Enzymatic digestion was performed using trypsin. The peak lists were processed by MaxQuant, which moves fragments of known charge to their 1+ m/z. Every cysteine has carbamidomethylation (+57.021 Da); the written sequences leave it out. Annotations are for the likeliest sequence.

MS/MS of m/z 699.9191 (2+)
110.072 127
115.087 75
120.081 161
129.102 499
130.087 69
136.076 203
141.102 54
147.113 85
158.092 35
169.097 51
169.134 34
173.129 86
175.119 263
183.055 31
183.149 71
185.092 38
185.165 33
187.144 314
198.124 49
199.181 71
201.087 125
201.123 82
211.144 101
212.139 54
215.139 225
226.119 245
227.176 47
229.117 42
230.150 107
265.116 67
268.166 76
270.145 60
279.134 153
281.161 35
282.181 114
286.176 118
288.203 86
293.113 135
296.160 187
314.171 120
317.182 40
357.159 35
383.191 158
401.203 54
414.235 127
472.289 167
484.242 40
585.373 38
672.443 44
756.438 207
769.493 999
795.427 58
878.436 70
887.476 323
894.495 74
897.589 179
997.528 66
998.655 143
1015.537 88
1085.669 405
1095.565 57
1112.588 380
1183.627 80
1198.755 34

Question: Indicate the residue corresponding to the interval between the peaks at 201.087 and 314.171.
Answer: The interval measures 113.084 and matches leucine or isoleucine (L/I), residue mass 113.084.

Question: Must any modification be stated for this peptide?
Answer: Yes, list acetylation on the N-terminus.

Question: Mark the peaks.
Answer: 175.12 (y1 +R), 288.20 (y2 +L), 672.44 (y6), 769.49 (y7 +P), 897.59 (y8 +K), 1085.67 (y10 +TS), 1198.76 (y11 +I), 201.09 (b2 +(ac)-AS), 314.17 (b3 +I), 158.09 (y1-17), 296.16 (b3-18), 484.24 (b5-18), 894.50 (b9-17), 286.18 (a3), 282.18 (int. PAL), 317.18 (int. TSK), 414.24 (int. TSKP)

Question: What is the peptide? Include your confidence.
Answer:
  (ac)-ASITSKPALVTLR (0.95)

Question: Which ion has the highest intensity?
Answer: The identity of the m/z 769.493 peak is y7: the last 7 residues (PALVTLR), charge 1+.